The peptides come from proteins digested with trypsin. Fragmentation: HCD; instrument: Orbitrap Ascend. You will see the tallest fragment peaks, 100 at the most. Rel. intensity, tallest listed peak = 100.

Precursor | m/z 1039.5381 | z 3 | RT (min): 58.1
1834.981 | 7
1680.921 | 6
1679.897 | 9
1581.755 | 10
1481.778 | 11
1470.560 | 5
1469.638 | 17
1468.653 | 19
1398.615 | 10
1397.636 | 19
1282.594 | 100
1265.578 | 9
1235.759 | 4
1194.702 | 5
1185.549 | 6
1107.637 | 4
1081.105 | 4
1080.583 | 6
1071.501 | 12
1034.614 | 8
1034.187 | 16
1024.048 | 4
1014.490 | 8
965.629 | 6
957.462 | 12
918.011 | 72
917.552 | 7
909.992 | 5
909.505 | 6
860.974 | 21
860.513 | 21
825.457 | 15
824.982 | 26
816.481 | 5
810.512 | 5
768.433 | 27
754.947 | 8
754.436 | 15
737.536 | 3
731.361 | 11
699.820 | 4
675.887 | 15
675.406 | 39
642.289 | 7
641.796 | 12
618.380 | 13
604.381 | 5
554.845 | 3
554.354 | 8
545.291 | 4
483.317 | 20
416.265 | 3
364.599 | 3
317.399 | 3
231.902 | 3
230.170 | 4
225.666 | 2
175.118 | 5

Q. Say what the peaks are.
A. 175.12 = y1, 416.27 = y3, 483.32 = b3^2, 554.35 = b5^2, 618.38 = b6^2, 641.80 = y12^2, 675.41 = b7^2, 731.36 = y6, 768.43 = b8^2, 816.48 = b9-NH3^2, 824.98 = b9^2, 860.51 = b10^2, 909.51 = b11-NH3^2, 918.01 = b11^2, 957.46 = y8, 965.63 = b3, 1014.49 = y9, 1071.50 = y10, 1080.58 = b15^2, 1185.55 = y11, 1235.76 = b6, 1265.58 = y12-NH3, 1282.59 = y12, 1397.64 = y13, 1468.65 = y14, 1581.76 = y15

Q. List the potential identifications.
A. {"[TMTpro]-K[TMTpro]IDAAQNWLADPNGGPEGEEQIR": 0.99}

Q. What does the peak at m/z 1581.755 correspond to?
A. mz=1581.755; ion=y15; description=the last 15 residues (LADPNGGPEGEEQIR), charge 1+

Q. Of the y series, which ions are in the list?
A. y1, y3, y6, y8, y9, y10, y11, y12, y13, y14 and y15.

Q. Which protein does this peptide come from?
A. Vinculin (VCL, P18206, Homo sapiens), residues 387 to 409; number of other genes with the same peptide: 1.

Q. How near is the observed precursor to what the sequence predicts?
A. With a calculated m/z of 1039.5467, the error comes to -8.3 ppm.